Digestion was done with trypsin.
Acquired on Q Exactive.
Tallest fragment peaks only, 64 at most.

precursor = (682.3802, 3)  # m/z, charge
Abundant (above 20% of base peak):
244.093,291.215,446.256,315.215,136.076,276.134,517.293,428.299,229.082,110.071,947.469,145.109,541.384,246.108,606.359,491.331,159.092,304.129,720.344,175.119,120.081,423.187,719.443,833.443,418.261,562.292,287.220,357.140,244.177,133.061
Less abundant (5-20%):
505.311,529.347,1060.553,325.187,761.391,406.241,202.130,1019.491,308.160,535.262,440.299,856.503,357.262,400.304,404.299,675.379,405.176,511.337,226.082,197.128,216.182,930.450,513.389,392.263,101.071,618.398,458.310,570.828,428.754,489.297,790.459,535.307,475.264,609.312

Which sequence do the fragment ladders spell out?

The precursor at m/z 682.3802 with charge 3+ has a neutral mass of 2044.119 Da.

Reading from the C-terminal end, the y series starts at water plus a proton (19.018):
y1 291.215: +272.197 = K(+144.10)
y2 404.299: +113.084 = L/I
y3 491.331: +87.032 = S
y4 606.359: +115.028 = D
y5 719.443: +113.084 = L/I
y6 856.503: +137.060 = H
Between the last y ion and the whole peptide (MH+): 1188.62 = an unread stretch

b series, N-terminal residue first, counted from a proton (1.007):
b1 244.177: +243.170 = V with the terminal +144.10
b2 357.262: +113.085 = L/I
b3 458.310: +101.048 = T
b4 529.347: +71.037 = A
b6 790.459: +261.112 = a gap that may be F + N (this step gives no order)

Joining the ladders at b 790.459 and y 856.503: 399.17 = an unread stretch

Sequence with mass gaps: (+144.10)-VLTA{261.112}{399.17}HLDSLK(+144.10). I and L are not distinguished.

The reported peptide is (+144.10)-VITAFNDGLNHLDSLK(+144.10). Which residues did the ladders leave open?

261.112 = FN (calculated 261.111)
399.17 = DGLN (calculated 399.175)
Total: 2044.120 Da calculated, 2044.119 Da from the precursor.

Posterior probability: 0.99
Matched peaks: imm H = 110.071 | imm F = 120.081 | intact tag = 145.109 | a1 = 216.182 | b1 = 244.177 | y1 = 291.215 | b2 = 357.262 | y2 = 404.299 | y6++ = 428.754 | b3-H2O = 440.299 | b3 = 458.310 | y3 = 491.331 | b4-H2O = 511.337 | b4 = 529.347 | y9++ = 570.828 | y4 = 606.359 | y5 = 719.443 | b6 = 790.459 | y6 = 856.503